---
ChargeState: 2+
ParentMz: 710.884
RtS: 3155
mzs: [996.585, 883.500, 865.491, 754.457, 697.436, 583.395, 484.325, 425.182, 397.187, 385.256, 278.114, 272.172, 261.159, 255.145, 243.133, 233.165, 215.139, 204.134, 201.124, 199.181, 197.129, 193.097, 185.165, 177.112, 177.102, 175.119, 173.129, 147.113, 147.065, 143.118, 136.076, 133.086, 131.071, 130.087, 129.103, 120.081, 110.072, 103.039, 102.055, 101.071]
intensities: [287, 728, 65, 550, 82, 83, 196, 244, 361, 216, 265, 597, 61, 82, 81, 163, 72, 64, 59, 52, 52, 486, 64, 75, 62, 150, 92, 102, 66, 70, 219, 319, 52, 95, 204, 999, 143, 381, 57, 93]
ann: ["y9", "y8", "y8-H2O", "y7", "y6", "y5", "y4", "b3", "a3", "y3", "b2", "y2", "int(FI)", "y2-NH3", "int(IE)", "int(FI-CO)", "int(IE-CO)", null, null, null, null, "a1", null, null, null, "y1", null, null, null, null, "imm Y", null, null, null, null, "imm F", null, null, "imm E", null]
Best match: [Carbamidomethyl]-YGFIEGNVVIPR [70%]

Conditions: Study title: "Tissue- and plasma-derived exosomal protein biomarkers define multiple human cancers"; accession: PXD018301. The study's record names Homo sapiens and Mus musculus. Experimental condition: strain: 4T1 (breast cancer cell line); material: exosomes from cell culture supernatant; extract: sequential ultracentrifugation, tryptic digest. The protease here was trypsin. MS/MS fragmentation: HCD.